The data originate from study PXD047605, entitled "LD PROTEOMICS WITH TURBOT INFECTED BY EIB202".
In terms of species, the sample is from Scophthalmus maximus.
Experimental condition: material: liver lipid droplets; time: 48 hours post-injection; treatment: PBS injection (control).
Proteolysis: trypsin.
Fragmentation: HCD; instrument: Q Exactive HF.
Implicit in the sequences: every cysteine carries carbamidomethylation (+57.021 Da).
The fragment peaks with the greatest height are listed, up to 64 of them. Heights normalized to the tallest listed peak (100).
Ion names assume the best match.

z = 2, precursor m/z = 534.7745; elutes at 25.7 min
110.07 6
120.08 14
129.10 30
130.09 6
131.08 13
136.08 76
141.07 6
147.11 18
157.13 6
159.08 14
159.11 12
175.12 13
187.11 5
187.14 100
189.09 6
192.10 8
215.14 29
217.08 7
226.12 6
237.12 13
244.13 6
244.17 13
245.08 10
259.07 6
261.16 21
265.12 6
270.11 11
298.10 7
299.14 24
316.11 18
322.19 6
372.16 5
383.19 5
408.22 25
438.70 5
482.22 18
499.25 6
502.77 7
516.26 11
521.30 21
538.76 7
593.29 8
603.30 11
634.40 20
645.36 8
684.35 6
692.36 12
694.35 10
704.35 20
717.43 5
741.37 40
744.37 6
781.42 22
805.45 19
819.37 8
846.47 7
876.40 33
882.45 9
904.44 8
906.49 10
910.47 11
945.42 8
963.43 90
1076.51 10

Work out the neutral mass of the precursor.
Applying (m/z − 1.00728) × 2 yields 1067.534 Da.

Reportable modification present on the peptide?
Yes. Modification entry: oxidation on M4.

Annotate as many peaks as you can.
129.10 (y1-H2O); 408.22 (y3); 781.42 (y6); 261.16 (y2); 521.30 (y4); 634.40 (y5); 147.11 (y1); 159.08 (b2); 120.08 (imm(F)); 131.08 (a2); 910.47 (y7); 270.11 (b3-H2O); 904.44 (b8-H2O); 846.47 (y7-CH4SO); 502.77 (prec-CH4SO^2); 130.09 (y1-NH3); 244.13 (y2-NH3); 141.07 (b2-H2O); 499.25 (y8^2); 717.43 (y6-CH4SO)

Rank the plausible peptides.
ASEM(ox)LLFNK
Certainty: 99%